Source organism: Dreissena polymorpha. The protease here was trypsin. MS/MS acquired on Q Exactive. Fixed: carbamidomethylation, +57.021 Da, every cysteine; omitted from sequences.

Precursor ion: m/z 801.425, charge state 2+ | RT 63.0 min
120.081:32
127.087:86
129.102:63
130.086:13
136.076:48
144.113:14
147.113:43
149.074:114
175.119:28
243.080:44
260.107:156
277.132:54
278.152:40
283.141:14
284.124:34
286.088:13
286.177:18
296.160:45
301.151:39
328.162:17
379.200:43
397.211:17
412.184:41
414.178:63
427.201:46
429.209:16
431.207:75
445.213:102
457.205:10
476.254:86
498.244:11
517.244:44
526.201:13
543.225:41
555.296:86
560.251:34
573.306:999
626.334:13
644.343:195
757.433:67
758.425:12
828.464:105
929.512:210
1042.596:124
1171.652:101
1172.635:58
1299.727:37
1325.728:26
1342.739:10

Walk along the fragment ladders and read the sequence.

Precursor m/z 801.425, charge 2+, neutral mass 1600.835 Da.

y ladder from the C-terminus, baseline water + proton = 19.018:
y1 147.113: +128.095 = K
y2 278.152: +131.039 = M
y3 379.200: +101.048 = T
y4 476.254: +97.054 = P
y5 573.306: +97.052 = P
y6 644.343: +71.037 = A
y7 757.433: +113.090 = L/I
y8 828.464: +71.031 = A
y9 929.512: +101.048 = T
y10 1042.596: +113.084 = L/I
y? 1342.739: +300.143 = an unresolved gap
Step from the final y ion to the whole peptide (MH+): 259.10 = a gap, perhaps C(+57.02) + V, or M + Q

Here is the b series, read from the N-terminus and starting from a proton (1.007):
b2 260.107: +259.100 = a gap, perhaps C(+57.02) + V, or M + Q
b3 431.207: +171.100 = K(+43.01)
b4 560.251: +129.044 = E

These steps get as far as [259.100]K[+43.0058]ELTALAPPTMK, leaving the gaps open. Any L could be I.

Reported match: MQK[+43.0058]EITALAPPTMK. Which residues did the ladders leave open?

MQ accounts for the 259.100 gap (calc. 259.099).
Whole peptide: calculated 1600.832 Da, measured 1600.835.

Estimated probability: 0.90
Identified fragments:
147.113,y1
278.152,y2
379.200,y3
476.254,y4
573.306,y5
644.343,y6
757.433,y7
828.464,y8
929.512,y9
1042.596,y10
1342.739,y12
260.107,b2
431.207,b3
560.251,b4
129.102,y1-H2O
130.086,y1-NH3
555.296,y5-H2O
626.334,y6-H2O
243.080,b2-NH3
414.178,b3-NH3
543.225,b4-NH3
283.141,int. K[+43.0058]E-H2O
286.177,int. ITA
296.160,int. PPT
301.151,int. K[+43.0058]E
427.201,int. PPTM
429.209,int. QK[+43.0058]E